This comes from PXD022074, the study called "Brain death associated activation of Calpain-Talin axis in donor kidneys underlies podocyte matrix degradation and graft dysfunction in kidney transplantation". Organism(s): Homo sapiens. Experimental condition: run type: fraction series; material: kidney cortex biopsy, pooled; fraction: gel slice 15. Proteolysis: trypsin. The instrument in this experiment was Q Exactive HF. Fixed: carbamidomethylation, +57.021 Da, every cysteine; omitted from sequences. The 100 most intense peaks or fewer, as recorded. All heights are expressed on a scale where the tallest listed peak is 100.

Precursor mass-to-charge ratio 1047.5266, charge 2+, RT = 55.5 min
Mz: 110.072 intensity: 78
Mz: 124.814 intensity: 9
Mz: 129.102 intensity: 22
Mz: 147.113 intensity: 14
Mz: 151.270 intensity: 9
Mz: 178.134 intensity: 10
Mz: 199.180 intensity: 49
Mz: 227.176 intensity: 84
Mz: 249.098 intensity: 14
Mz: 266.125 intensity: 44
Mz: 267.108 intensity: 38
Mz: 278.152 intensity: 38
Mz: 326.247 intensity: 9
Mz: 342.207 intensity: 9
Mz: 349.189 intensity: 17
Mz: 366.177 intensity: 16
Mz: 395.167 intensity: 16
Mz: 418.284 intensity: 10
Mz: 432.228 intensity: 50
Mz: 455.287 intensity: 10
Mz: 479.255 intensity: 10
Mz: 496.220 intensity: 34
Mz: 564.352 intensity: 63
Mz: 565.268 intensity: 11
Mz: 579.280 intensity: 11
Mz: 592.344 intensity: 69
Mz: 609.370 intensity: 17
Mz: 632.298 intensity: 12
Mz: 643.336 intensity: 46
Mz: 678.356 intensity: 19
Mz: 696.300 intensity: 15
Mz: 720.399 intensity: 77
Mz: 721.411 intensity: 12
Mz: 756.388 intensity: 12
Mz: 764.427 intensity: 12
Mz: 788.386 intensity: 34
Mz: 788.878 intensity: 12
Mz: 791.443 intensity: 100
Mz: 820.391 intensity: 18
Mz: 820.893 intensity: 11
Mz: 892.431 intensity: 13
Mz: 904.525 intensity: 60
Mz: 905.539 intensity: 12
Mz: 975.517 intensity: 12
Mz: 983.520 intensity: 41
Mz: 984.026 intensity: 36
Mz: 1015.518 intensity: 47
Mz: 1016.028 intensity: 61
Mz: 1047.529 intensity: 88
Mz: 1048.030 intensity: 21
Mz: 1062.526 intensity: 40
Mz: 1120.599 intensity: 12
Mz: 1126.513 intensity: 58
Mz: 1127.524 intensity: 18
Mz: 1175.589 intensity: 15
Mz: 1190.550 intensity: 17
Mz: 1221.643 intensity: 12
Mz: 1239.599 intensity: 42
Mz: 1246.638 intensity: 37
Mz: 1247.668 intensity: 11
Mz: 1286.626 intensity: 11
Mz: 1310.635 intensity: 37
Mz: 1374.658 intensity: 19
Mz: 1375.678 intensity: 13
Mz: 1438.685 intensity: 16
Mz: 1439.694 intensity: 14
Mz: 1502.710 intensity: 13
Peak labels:
- y1, 147.113
- y2, 278.152
- y3, 349.189
- y4, 496.220
- y6, 696.300
- y10, 1190.550
- y12, 1374.658
- y13, 1502.710
- y14^2, 820.391
- b2, 227.176
- b3, 326.247
- b4, 455.287
- b5, 592.344
- b6, 720.399
- b7, 791.443
- b8, 904.525
- b11^2, 643.336
- y1-H2O, 129.102
- y4-CH4SO, 432.228
- y8-CH4SO, 892.431
- y14-CH4SO^2, 788.386
- b10-H2O, 1120.599
- a2, 199.180
- a5, 564.352
- prec^2, 1047.529
- internal EH-H2O, 249.098
- internal HQ, 266.125
- internal EH, 267.108
- internal VEH, 366.177
- internal EHQ, 395.167
- imm. H, 110.072
- y14^2 isotope, 820.893
- prec^2 isotope, 1048.030
Suggested sequence: LLVEHQAISFM(ox)LAEM(ox)AMK
Assignment confidence: high, 98%
Elemental formula: C92H152N22O27S3; Explained intensity: 63%; Bond coverage: 13 of 17; Protein match: Medium-chain specific acyl-CoA dehydrogenase, mitochondrial (ACADM, P11310); Location: 312-329; Protein's organism: Homo sapiens; Neutral mass: 2093.039 Da